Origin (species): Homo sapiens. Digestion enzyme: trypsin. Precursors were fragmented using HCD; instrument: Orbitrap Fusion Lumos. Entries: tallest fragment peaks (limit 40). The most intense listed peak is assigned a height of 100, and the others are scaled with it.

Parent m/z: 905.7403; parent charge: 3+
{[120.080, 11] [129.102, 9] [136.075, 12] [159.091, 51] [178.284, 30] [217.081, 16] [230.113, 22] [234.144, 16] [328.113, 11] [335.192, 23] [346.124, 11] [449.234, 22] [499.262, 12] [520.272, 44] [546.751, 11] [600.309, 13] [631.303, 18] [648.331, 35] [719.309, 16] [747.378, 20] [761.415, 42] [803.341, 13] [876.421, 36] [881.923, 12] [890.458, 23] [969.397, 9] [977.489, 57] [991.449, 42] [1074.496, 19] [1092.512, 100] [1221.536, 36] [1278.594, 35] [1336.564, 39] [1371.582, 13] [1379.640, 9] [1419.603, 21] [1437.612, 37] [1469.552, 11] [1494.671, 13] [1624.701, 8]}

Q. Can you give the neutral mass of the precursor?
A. Evaluating 3 × (m/z − 1.00728) gives 2714.199 Da.

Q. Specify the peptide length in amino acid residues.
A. Residues: 23.

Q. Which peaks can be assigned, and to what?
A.
120.080,imm F
129.102,y1-H2O
159.091,imm W
217.081,internal DT
234.144,y2
328.113,internal EDT-H2O
335.192,y3
346.124,internal EDT
449.234,y4
499.262,b4
520.272,y5
546.751,b9²⁺
600.309,b5
631.303,y6-NH3
648.331,y6
719.309,b12²⁺
747.378,b6
761.415,y7
803.341,b13-H2O²⁺
876.421,b7
890.458,y8
977.489,y9
991.449,b8
1221.536,b10
1278.594,y11
1336.564,b11
1379.640,y12
1419.603,b12-H2O
1437.612,b12
1494.671,y13

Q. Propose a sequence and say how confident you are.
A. LRNDTFEDTEDTWDSELQANTSK (99%)